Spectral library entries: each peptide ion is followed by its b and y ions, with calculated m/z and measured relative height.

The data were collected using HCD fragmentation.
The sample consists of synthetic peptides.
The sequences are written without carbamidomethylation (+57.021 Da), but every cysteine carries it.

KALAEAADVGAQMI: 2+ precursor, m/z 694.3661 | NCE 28
132.102 26 y1
200.139 3 b2
263.142 100 y2
313.223 6 b3
384.261 12 b4
385.706 3 b8^2
391.201 12 y3
435.240 11 b9^2
462.238 3 y4
463.751 57 b10^2
499.269 41 b11^2
513.303 18 b5
519.260 3 y5
563.299 20 b12^2
584.340 14 b6
618.328 4 y6
628.819 29 b13^2
655.377 21 b7
770.404 49 b8
869.473 70 b9
926.494 79 b10
997.531 68 b11
1125.590 89 b12
1256.630 10 b13

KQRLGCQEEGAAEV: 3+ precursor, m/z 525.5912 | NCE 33
118.086 80 y1
247.129 7 y2
257.161 1 b2
318.166 2 y3
413.262 4 b3
436.232 4 b7^2
500.753 12 b8^2
565.275 18 b9^2
583.367 1 b5
593.785 48 b10^2
629.304 100 b11^2
664.822 80 b12^2
729.344 39 b13^2
871.457 3 b7
1000.499 2 b8
1129.542 2 b9

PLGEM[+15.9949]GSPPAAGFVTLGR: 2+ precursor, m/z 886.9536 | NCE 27
175.119 2 y1
211.144 5 b2
232.140 5 y2
268.166 4 b3
345.224 3 y3
397.208 13 b4
446.272 7 y4
543.309 19 y11^2
544.244 5 b5
545.341 3 y5
601.265 3 b6
688.297 24 b7
692.409 1 y6
749.430 8 y7
781.885 5 y16^2
785.350 2 b8
820.468 7 y8
838.427 3 y17^2
891.505 2 y9
953.440 2 b10
988.557 12 y10
1024.477 3 b11
1085.610 100 y11
1172.642 8 y12
1228.567 1 b13
1229.664 17 y13
1327.635 3 b14
1376.699 8 y14
1505.742 1 y15
1541.767 2 b16
1562.763 5 y16

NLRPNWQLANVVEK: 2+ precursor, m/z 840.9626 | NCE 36
147.113 48 y1
228.134 14 b2
276.155 47 y2
375.224 39 y3
384.235 47 b3
455.238 69 b7^2
474.292 11 y4
511.780 69 b8^2
547.299 46 b9^2
588.335 8 y5
595.331 24 b5
604.320 18 b10^2
653.854 34 b11^2
659.372 10 y6
727.399 2 y12^2
772.456 8 y7
781.410 25 b6
909.469 100 b7
1022.553 39 b8
1093.590 40 b9
1207.633 90 b10
1297.690 3 y11
1306.702 27 b11
1405.770 15 b12
1534.812 9 b13